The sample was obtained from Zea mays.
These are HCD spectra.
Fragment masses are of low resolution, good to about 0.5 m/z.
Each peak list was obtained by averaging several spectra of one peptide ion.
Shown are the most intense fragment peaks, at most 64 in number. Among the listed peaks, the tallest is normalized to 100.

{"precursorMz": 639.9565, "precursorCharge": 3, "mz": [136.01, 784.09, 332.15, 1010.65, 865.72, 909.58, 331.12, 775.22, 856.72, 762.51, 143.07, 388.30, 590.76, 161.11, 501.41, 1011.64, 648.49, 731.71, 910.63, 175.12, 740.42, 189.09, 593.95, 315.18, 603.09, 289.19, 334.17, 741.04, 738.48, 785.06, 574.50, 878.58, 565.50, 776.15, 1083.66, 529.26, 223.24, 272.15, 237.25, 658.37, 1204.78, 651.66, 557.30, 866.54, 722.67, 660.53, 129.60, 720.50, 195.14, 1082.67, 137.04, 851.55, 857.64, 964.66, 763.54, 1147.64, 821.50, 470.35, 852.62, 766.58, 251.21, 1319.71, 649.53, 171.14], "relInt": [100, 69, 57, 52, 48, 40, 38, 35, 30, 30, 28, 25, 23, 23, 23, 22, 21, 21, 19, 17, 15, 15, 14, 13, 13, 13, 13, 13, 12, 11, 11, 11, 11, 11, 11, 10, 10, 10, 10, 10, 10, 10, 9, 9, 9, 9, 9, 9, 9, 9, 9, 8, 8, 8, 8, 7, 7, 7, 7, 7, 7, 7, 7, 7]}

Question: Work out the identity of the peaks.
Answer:
- 175.12: y1 +R
- 289.19: y2 +N
- 388.30: y3 +V
- 501.41: y4 +L
- 251.21: y4(2+)
- 648.49: y5 +F
- 762.51: y6 +N
- 909.58: y7 +F
- 1010.65: y8 +T
- 1147.64: y9 +H
- 574.50: y9(2+)
- 1204.78: y10 +G
- 603.09: y10(2+)
- 1319.71: y11 +D
- 660.53: y11(2+)
- 740.42: y12(2+) +C[Carbamidomethyl]
- 784.09: y13(2+) +S
- 865.72: y14(2+) +Y
- 189.09: b2 +ST
- 272.15: y2-NH3
- 565.50: y9-H2O(2+)
- 593.95: y10-H2O(2+)
- 171.14: b2-H2O
- 334.17: b3-H2O
- 161.11: a2
- 136.01: Imm-Y
- 649.53: y5 M+1
- 763.54: y6 M+1
- 910.63: y7 M+1
- 1011.64: y8 M+1

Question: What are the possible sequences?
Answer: STYSC[Carbamidomethyl]DGHTFNFLVNR
Probability: 0.99

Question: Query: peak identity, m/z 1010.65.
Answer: The signal at m/z 1010.65 corresponds to y8, namely the last 8 residues (TFNFLVNR), charge 1+.

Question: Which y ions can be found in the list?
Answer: y1, y2, y3, y4, y5, y6, y7, y8, y9, y10, y11, y12, y13 and y14.